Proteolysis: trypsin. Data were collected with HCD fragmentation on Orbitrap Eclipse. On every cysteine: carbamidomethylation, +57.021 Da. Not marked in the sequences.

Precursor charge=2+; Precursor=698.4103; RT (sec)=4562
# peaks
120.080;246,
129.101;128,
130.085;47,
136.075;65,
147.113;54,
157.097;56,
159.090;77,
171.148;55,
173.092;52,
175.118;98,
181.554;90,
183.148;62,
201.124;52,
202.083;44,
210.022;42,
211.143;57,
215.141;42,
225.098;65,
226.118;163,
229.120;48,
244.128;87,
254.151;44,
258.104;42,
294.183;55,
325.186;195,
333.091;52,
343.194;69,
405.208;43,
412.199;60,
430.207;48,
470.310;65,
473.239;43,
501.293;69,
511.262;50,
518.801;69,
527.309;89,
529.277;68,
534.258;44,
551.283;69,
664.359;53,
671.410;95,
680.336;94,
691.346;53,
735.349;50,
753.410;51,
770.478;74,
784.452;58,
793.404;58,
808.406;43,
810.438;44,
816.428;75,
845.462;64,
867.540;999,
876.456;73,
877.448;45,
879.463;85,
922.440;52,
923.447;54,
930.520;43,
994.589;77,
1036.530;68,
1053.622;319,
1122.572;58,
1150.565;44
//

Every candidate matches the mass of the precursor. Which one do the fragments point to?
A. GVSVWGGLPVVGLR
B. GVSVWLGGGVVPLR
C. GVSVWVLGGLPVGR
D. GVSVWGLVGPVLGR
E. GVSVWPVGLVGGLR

Which one? E, GVSVWPVGLVGGLR. Looking at matched b and y ions, we get 8 for A, 8 for B, 8 for C, 8 for D and 11 for E.

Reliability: very high, 99%
Assigned peaks: 175.118: y1; 671.410: y7; 770.478: y8; 867.540: y9; 1053.622: y10; 527.309: y10++; 157.097: b2; 244.128: b3; 343.194: b4; 529.277: b5; 994.589: b10; 518.801: y10-NH3++; 226.118: b3-H2O; 325.186: b4-H2O; 511.262: b5-H2O; 129.101: a2; 159.090: immonium W